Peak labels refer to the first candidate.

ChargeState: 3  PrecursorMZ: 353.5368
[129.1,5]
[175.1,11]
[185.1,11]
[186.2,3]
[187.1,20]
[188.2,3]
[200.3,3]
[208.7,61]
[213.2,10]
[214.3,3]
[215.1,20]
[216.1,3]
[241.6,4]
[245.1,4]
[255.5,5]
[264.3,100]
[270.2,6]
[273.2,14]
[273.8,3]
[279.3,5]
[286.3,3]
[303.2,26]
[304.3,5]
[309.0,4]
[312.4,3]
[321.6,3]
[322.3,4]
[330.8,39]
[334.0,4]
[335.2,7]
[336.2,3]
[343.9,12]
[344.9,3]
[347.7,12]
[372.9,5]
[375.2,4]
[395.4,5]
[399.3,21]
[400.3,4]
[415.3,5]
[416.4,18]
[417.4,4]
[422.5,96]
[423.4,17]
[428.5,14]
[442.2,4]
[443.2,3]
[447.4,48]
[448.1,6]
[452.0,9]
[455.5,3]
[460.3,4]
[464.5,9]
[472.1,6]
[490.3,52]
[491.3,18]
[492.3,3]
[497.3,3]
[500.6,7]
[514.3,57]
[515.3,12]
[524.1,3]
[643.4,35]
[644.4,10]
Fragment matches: 175.1 -> y1, 303.2 -> y2, 416.4 -> y3, 208.7 -> y3^2+, 273.2 -> y4^2+, 330.8 -> y5^2+, 395.4 -> y6^2+, 452.0 -> y7^2+, 270.2 -> b2, 399.3 -> b3, 514.3 -> b4, 643.4 -> b5, 264.3 -> y6^3+ or y4-H2O^2+, 347.7 -> precursor-H2O^3+, 400.3 -> b3 isotope, 417.4 -> y3 isotope, 515.3 -> b4 isotope, 644.4 -> b5 isotope
Candidates, best first: {"RLEDELKR": "99%"}
PTMs: none | Precursor mass error: +0.5 ppm | Explained intensity: 49% | Precursor neutral mass: 1057.589 Da | Order not fixed by the main ion series: none

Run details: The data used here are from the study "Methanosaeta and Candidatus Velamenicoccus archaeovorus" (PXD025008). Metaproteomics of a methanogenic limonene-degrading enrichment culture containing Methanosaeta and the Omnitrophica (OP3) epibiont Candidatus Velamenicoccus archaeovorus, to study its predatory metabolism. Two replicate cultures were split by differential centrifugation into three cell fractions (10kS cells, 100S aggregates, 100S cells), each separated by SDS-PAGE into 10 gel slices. Enzyme used for proteolysis: trypsin. Tandem mass spectra were obtained on LTQ Orbitrap Velos by means of CID fragmentation. Fragment m/z values are accurate only to about 0.5.